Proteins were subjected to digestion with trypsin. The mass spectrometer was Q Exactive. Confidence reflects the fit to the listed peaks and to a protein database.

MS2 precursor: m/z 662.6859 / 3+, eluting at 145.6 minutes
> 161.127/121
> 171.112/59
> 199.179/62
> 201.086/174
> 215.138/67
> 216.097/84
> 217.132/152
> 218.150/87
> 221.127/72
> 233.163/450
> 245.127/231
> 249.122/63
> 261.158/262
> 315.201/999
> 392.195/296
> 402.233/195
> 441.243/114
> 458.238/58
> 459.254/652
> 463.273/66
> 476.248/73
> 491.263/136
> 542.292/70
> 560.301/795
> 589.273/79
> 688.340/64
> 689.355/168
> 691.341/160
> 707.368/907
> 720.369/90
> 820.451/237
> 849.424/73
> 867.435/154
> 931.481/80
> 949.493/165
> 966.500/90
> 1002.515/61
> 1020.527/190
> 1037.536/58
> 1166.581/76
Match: unknown
Precursor neutral mass: 1985.036 Da